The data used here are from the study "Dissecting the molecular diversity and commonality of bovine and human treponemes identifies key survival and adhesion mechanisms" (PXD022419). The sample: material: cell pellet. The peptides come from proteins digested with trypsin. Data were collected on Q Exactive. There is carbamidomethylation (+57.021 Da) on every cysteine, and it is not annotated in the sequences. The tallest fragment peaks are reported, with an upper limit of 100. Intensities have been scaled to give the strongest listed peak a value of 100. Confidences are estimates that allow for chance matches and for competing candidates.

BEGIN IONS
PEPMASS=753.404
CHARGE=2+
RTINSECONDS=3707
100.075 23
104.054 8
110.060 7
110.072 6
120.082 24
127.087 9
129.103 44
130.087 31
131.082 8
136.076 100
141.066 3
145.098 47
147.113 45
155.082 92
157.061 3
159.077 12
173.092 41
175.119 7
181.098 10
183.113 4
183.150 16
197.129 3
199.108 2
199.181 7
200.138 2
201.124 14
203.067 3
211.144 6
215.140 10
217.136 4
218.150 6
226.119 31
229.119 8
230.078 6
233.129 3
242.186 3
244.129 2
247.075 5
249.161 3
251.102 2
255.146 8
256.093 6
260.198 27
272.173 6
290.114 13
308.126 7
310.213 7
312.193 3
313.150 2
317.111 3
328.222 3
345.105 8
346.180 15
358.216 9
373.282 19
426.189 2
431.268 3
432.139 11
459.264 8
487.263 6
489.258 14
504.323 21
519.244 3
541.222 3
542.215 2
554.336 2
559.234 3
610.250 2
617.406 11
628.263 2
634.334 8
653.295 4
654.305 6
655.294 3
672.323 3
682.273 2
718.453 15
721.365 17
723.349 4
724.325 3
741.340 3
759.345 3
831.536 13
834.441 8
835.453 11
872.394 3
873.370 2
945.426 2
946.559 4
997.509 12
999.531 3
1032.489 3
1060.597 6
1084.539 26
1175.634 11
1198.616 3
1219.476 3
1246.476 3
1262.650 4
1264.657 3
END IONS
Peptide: ATASDNDLTLMLIK
Certainty: 0.99
Close rivals: -
Modified residues: none
Molecular formula: C64H112N16O23S
Monoisotopic mass: 1504.7807 Da
Matched intensity: 50%
Observed mass: 1504.793 Da
Interpreted peaks: 155.082 -> b2-H2O, 145.098 -> a2, 147.113 -> y1, 129.103 -> y1-H2O, 173.092 -> b2, 130.087 -> y1-NH3, 226.119 -> b3-H2O, 260.198 -> y2, 504.323 -> y4, 373.282 -> y3, 346.180 -> int TLM, 718.453 -> y6, 831.536 -> y7, 617.406 -> y5, 432.139 -> int SDND, 1175.634 -> y10, 358.216 -> int LML, 459.264 -> int LTLM, 104.054 -> imm. M, 345.105 -> int DND, 310.213 -> int LTL-H2O, 1060.597 -> y9, 946.559 -> y8, 242.186 -> y2-H2O, 328.222 -> int LTL, 317.111 -> int SDN, 313.150 -> b4-H2O, 542.215 -> b6-H2O, 244.129 -> b3
Likely also present: GSYLSYISFGASPR/2 at m/z 752.88, with 175.119 -> y1, 272.173 -> y2, 308.126 -> b3, 487.263 -> y5, 634.334 -> y6, 721.365 -> y7, 997.509 -> y9, 1084.539 -> y10